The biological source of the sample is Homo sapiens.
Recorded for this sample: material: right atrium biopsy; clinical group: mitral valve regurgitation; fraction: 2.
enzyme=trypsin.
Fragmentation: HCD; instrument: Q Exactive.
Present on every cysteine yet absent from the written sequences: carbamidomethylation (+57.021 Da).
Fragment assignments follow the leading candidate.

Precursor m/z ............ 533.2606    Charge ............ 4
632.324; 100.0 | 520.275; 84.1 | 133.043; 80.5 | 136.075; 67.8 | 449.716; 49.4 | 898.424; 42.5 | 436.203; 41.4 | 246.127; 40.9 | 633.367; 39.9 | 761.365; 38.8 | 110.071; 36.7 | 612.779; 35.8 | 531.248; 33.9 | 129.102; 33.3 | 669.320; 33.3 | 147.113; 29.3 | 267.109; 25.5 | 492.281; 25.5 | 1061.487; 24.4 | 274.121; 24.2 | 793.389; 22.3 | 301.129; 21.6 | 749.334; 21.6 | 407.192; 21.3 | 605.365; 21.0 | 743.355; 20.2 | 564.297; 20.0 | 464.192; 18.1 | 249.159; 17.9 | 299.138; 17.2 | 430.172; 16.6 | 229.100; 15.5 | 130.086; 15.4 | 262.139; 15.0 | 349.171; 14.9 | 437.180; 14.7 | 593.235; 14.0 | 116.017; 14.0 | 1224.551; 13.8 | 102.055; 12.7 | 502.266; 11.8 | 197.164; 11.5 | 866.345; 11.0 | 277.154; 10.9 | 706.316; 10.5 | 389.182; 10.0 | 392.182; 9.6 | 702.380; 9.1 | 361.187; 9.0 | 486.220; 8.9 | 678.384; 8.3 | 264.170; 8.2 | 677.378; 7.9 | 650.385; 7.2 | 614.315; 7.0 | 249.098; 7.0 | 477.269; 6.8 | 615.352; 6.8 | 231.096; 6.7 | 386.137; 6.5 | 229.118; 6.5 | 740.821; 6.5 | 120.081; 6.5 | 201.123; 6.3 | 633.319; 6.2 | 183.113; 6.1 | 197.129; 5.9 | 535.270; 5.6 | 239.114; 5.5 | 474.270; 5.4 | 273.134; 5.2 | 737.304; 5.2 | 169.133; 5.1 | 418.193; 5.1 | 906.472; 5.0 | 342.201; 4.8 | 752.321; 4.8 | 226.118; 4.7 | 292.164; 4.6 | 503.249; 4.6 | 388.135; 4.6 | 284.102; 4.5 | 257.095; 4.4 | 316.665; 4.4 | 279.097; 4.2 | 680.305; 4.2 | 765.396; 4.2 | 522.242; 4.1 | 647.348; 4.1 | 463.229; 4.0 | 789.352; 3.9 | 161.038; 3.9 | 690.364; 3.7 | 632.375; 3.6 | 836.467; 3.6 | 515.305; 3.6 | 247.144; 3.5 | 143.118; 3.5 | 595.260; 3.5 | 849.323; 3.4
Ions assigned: 147.11 [y1 +K], 262.14 [y2 +D], 349.17 [y3 +S], 436.20 [y4 +S], 535.27 [y5 +V], 632.32 [y6 +P], 316.67 [y6^2+], 761.37 [y7 +E], 898.42 [y8 +H], 449.72 [y8^2+], 1061.49 [y9 +Y], 531.25 [y9^2+], 1224.55 [y10 +Y], 612.78 [y10^2+], 669.32 [y11^2+ +L], 749.33 [y12^2+ +C], 292.16 [b2 +KY], 407.19 [b3 +D], 520.28 [b4 +L], 793.39 [b6 +LC], 906.47 [b7 +L], 129.10 [y1-18], 130.09 [y1-17], 418.19 [y4-18], 614.32 [y6-18], 743.36 [y7-18], 522.24 [y9-18^2+], 740.82 [y12-17^2+], 389.18 [b3-18], 502.27 [b4-18], 503.25 [b4-17], 615.35 [b5-18], 264.17 [a2], 492.28 [a4], 765.40 [a6], 169.13 [internal PV-28], 197.13 [internal PV], 201.12 [internal DL-28], 229.12 [internal DL], 239.11 [internal HE-28], 246.13 [internal LC-28], 249.10 [internal HE-18], 249.16 [internal LY-28], 267.11 [internal HE], 273.13 [internal YH-28], 274.12 [internal LC], 277.15 [internal LY], 279.10 [internal YD], 301.13 [internal YH], 342.20 [internal DLL], 392.18 [internal YDL], 430.17 [internal YHE], 463.23 [internal HEPV], 464.19 [internal YYH], 486.22 [internal PVSSD], 593.24 [internal YYHE], 102.06 [imm(E)], 110.07 [imm(H)], 133.04 [imm(C(cam))], 136.08 [imm(Y)]
Top candidate: KYDLLCLYYHEPVSSDK
P(correct): 99%
Also possible: n/a
Modifications: only the fixed ones
Molecular formula: C97H144N22O30S
Calculated monoisotopic mass: 2129.0139 Da
Precursor mass error: -0.3 ppm
Cleavages seen: 15 of 16
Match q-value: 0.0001
Source protein: Calsequestrin-2 (CASQ2, O14958)
Position in protein: 48-64
Protein's organism: Homo sapiens
Observed mass: 2129.013 Da
Order taken from the database: K1-Y2